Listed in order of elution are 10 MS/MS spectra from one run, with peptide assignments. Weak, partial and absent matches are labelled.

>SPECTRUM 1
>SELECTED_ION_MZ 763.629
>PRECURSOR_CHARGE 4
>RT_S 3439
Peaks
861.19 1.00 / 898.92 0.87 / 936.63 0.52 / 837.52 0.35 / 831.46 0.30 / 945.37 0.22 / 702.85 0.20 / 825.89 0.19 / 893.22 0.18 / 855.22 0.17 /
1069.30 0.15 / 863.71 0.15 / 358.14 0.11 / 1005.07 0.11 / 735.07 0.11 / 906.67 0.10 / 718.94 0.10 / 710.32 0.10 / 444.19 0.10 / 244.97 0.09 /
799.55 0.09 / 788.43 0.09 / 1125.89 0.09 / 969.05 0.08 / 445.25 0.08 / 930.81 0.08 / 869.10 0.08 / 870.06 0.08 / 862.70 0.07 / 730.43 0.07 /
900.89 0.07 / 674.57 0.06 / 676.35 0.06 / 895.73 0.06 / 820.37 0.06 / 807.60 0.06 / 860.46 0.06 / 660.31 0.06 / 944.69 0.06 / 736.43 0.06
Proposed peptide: DELLANTSAKAFENQKGSAGETKSEPKEA as its M+1 isotope
Assignment confidence: 0.90
Competing matches: DELLANTSAKAFEN[Deamidated]QKGSAGETKSEPKEA, 0.05
The 1 Da shift has two readings: isotope or deamidation.
PTMs: none; Measured neutral mass: 3050.487 Da (M+1 peak); Order not fixed by the main ion series: D1-E2, N6-S8, A9-A11, E13-Q15, K16-T22, S24-E25, P26-A29
Fragment matches (first sequence):
  244.97 b2
  358.14 b3
  444.19 y4
  660.31 y6
  710.32 y14^2
  736.43 y21^3
  788.43 y7
  837.52 y24^3
  861.19 y25^3
  895.73 y17^2
  898.92 y26^3
  936.63 y27^3
  969.05 y18^2

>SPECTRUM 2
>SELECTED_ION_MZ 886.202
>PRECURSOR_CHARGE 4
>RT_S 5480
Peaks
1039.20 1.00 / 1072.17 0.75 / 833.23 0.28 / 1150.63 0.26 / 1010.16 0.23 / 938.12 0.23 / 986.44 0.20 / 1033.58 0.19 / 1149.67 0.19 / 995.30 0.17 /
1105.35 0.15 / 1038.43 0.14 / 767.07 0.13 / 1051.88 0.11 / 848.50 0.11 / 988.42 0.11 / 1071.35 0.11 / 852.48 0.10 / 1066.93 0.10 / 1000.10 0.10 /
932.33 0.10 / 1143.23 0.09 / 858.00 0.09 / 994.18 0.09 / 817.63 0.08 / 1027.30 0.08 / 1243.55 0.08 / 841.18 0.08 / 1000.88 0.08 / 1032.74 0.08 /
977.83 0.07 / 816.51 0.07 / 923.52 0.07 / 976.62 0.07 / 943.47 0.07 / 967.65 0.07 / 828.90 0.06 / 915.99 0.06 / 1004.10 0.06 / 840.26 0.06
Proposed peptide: DNVVSAQC[Carbamidomethyl]NRVPVIDGHLMC[Carbamidomethyl]ISVKFAKTSPTP as its M+1 isotope
Assignment confidence: 0.90
PTMs: carbamidomethylation on C8 and carbamidomethylation on C20; Measured neutral mass: 3540.779 Da (M+1 peak); Order not fixed by the main ion series: D1-N9, R10-V11, P12-V13, D15-V23, F25-P32
Fragment matches:
  767.07 y21^3
  848.50 y8
  976.62 y9
  988.42 b9
  995.30 y18^2
  1051.88 y19^2
  1149.67 y21^2
  1243.55 b11

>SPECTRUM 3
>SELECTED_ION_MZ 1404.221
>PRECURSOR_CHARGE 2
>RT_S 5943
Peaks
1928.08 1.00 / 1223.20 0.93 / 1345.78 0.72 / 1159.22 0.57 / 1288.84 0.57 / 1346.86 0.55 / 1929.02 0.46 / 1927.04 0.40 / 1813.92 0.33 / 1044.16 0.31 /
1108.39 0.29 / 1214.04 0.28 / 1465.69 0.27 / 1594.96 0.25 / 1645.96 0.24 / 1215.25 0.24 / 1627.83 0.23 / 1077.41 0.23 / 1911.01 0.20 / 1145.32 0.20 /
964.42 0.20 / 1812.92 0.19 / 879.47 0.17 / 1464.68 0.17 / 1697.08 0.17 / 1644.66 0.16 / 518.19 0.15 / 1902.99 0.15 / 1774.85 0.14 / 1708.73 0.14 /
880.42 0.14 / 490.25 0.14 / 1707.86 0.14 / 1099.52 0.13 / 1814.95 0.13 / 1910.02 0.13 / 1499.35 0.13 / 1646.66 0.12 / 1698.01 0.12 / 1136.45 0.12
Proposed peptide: DDAKLKEWIIEREWN[Deamidated]PEYKPFV as its M+1 isotope
Assignment confidence: 0.85
Competing matches: DDAKLKEWIIEREWNPEYKPFV as its M+2 isotope, 0.05
The 1 Da shift has two readings: isotope or deamidation.
PTMs: deamidation on N15; Measured neutral mass: 2806.427 Da (M+1 peak); Order not fixed by the main ion series: A3-I9, I10-E11, R12-W14, P16-Y18, P20-V22
Fragment matches (first sequence):
  490.25 y4
  879.47 y7
  964.42 b15^2
  1099.52 b9
  1159.22 b18^2
  1223.20 b19^2
  1288.84 y20^2
  1465.69 y11
  1707.86 y13
  1708.73 y13 13C
  1812.92 b14
  1910.02 b15-H2O
  1911.01 b15-NH3
  1928.08 b15
  1929.02 b15 13C

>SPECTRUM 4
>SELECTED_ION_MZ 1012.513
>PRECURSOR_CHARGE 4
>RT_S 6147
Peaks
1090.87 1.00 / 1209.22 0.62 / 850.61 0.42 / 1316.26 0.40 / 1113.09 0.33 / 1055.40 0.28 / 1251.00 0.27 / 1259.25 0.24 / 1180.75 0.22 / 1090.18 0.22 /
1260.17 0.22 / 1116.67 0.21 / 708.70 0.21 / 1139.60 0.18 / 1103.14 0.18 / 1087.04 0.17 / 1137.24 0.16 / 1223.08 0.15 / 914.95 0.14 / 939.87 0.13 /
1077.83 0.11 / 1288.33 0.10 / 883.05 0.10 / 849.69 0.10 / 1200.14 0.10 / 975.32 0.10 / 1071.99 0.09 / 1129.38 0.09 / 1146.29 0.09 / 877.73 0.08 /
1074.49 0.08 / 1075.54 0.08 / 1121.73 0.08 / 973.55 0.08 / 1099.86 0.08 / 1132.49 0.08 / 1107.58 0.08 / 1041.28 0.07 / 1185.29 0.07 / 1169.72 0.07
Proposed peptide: DVEVFRQTVAGNVLTGSYC[Carbamidomethyl]ALSNQGALVHPRTSIQEQ as its M+2 isotope
Assignment confidence: 0.55
Measured neutral mass: 4046.023 Da (M+2 peak)
Fragment matches:
  708.70 b13^2
  877.73 y24^3
  883.05 y16^2
  975.32 y18^2 or b8
  1055.40 y19^2
  1074.49 b9
  1259.25 y23^2

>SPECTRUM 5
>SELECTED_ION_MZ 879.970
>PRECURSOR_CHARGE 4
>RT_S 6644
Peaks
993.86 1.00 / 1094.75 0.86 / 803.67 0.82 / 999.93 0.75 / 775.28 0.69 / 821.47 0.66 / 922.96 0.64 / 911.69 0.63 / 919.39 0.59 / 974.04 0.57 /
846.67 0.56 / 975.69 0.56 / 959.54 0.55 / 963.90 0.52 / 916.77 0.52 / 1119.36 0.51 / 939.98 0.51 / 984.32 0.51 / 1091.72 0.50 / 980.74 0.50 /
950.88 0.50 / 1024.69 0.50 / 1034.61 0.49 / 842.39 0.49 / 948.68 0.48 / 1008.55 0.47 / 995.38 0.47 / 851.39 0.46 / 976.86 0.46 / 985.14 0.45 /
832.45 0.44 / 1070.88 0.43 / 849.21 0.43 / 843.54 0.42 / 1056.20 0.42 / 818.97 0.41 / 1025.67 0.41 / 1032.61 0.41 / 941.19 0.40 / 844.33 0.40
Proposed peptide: DEETFKKLTKNNTMLVTQQLELFARYLNK as its M+1 isotope
Assignment confidence: 0.85
PTMs: none; Measured neutral mass: 3515.851 Da (M+1 peak); Order not fixed by the main ion series: D1-N11, M14-E21, F23-K29
Fragment matches:
  911.69 y7
  984.32 y16^2
  1024.69 y8
  1025.67 y8 13C
  1034.61 y17^2
  1091.72 y18^2

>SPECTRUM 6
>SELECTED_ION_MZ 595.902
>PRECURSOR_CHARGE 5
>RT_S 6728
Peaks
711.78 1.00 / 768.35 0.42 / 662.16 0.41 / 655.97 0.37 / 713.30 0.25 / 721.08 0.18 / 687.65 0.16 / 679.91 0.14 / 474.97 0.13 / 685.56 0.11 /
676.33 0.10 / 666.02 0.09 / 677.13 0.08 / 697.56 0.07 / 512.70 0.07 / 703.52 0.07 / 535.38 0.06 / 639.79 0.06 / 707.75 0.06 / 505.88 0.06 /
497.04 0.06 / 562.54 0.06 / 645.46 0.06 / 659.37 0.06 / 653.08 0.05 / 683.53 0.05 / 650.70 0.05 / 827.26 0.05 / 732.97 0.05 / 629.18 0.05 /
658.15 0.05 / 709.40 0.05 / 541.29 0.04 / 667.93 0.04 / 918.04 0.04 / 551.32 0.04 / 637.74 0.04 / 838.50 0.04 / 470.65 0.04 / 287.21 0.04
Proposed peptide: DLLHETETAMNNALVEIDDYGKVKKQ as its M+1 isotope
Assignment confidence: 0.40
Competing matches: DLLHETETAMNNALVEIDDYGKVKKQ[Deamidated], 0.25; DLLHETETAMN[Deamidated]NALVEIDDYGKVKKQ, 0.15; DLLHETETAMNN[Deamidated]ALVEIDDYGKVKKQ, 0.10
The 1 Da shift has two readings: isotope or deamidation.
Measured neutral mass: 2974.474 Da (M+1 peak)
Fragment matches (first sequence):
  655.97 y17^3
  662.16 y11^2
  676.33 b12-H2O^2
  685.56 b12^2
  687.65 y6
  709.40 b6
  711.78 b13-H2O^2 or y12^2
  713.30 y19^3
  721.08 b13^2
  768.35 y13^2 or b14-H2O^2
  838.50 b7

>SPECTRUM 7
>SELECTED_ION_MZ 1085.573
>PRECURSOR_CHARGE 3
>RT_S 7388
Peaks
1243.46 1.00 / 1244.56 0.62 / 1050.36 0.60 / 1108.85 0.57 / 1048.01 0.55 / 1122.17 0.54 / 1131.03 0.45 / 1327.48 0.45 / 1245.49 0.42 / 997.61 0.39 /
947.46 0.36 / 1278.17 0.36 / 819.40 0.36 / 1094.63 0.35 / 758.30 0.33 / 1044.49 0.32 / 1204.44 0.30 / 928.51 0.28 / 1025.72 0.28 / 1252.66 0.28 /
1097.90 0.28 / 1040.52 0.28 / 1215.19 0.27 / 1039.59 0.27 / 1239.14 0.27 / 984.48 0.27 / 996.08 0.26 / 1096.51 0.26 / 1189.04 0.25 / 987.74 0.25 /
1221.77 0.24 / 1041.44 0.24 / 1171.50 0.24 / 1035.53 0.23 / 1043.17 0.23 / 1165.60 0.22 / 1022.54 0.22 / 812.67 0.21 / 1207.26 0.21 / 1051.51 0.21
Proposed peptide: DEVQKVLNLPDFGGANVTIPYKLSVMKFM as its M+1 isotope
Assignment confidence: 0.60
Measured neutral mass: 3253.697 Da (M+1 peak)
Fragment matches:
  928.51 y17^2 or y25^3
  1022.54 b9-NH3
  1039.59 b9
  1221.77 y22^2
  1243.46 y10
  1244.56 y10 13C
  1278.17 y23^2
  1327.48 y24^2

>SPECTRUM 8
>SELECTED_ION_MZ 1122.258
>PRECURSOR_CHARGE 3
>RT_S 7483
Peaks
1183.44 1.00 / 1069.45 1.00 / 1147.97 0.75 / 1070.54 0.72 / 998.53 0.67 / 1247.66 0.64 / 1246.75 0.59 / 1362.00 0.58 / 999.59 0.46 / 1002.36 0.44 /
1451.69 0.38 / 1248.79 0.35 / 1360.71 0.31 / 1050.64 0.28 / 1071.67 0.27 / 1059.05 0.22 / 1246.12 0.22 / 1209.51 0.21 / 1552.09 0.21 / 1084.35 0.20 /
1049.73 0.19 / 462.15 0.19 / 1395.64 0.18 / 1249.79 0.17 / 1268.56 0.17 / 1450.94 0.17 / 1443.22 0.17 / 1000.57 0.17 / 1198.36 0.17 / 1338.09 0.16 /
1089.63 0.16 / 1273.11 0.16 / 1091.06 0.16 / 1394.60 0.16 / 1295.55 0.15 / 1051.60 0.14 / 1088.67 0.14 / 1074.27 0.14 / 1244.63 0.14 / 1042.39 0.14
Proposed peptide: DVIWRQSIAPETSQLNYNPVTNFIITVDK as its M+3 isotope
Assignment confidence: 0.35
Competing matches: DVIWRQSIAPETSQLN[Deamidated]YNPVTNFIITVDK as its M+2 isotope, 0.25; DVIWRQSIAPETSQ[Deamidated]LNYNPVTNFIITVDK as its M+2 isotope, 0.10; DVIWRQSIAPETSQLNYN[Deamidated]PVTNFIITVDK as its M+2 isotope, 0.10
The 1 Da shift has two readings: isotope or deamidation.
Measured neutral mass: 3363.752 Da (M+3 peak)
Fragment matches (first sequence):
  462.15 y4
  998.53 b8
  999.59 b8 13C
  1049.73 b18-H2O^2
  1050.64 y9
  1051.60 y9 13C
  1069.45 b9
  1070.54 b9 13C
  1089.63 y19-H2O^2
  1198.36 b21-H2O^2
  1246.75 y11
  1295.55 b11
  1360.71 y12
  1394.60 b24^2
  1450.94 b25^2

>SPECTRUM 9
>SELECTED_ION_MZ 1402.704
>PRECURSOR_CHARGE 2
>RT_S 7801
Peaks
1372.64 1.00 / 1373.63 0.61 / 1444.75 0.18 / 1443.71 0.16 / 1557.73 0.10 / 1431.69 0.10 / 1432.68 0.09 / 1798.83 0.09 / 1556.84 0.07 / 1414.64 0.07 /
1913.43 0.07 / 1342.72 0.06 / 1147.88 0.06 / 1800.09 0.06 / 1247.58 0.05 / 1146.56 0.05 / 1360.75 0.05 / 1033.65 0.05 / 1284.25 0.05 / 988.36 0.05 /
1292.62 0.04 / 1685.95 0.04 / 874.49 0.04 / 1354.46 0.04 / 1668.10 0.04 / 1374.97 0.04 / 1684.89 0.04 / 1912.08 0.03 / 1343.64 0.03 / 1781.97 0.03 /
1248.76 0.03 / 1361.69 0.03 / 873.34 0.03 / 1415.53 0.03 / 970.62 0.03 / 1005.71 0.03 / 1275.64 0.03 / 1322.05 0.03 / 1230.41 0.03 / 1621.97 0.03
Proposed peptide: DGENYTVLLNQLAPELC[Carbamidomethyl]SRAPLQTT as its M+1 isotope
Assignment confidence: 0.98
PTMs: carbamidomethylation on C17; Measured neutral mass: 2803.393 Da (M+1 peak); Order not fixed by the main ion series: D1-L8, L16-C17, S18-T25
Fragment matches:
  873.34 y8
  874.49 b8-H2O
  988.36 b9-NH3
  1146.56 y10
  1230.41 b11-NH3
  1247.58 b11
  1248.76 b11 13C
  1275.64 y11
  1360.75 b12
  1361.69 b12 13C
  1372.64 y12
  1373.63 y12 13C
  1414.64 b13-NH3
  1415.53 b13-NH3 13C
  1431.69 b13
  1432.68 b13 13C
  1443.71 y13
  1444.75 y13 13C
  1556.84 y14
  1684.89 y15
  1685.95 y15 13C
  1798.83 y16
  1912.08 y17

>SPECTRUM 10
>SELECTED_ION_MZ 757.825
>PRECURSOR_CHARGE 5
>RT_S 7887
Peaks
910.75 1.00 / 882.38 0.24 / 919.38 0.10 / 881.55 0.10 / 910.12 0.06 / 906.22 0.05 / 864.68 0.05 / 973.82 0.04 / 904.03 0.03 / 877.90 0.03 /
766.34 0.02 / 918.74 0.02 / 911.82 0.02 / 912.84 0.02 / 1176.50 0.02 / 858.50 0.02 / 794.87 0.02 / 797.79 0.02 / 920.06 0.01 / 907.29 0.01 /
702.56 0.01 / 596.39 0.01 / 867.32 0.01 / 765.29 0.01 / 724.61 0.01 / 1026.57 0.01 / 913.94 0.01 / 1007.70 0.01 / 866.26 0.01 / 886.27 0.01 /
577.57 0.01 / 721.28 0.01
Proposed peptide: DAVRVAQGVSGLVVDKGSLLRFLPYLYTGLQHALQ as its M+1 isotope
Assignment confidence: 0.90
PTMs: none; Measured neutral mass: 3784.089 Da (M+1 peak); Order not fixed by the main ion series: D1-L12, V13-L20, R21-Y25, L26-T28, G29-Q35
Fragment matches:
  766.34 y7
  877.90 y23^3
  881.55 b25^3
  910.75 y15^2

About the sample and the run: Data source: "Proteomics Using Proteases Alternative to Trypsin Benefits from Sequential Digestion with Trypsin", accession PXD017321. Sample source (organism): Schizosaccharomyces pombe OY26. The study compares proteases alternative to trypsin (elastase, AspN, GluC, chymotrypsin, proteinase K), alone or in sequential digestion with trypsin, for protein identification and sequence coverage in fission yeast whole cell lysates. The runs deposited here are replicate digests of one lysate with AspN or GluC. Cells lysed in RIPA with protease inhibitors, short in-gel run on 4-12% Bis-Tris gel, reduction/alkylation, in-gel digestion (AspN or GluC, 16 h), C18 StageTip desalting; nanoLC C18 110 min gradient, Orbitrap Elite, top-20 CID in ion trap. Conditions of this sample: strain: oy26; material: whole cell lysate; extract: in-gel digest with AspN. The proteins were cleaved with Asp-N. How were the spectra acquired? On LTQ Orbitrap Elite, using CID. Fragments were measured at unit resolution, so match them within 0.5 m/z.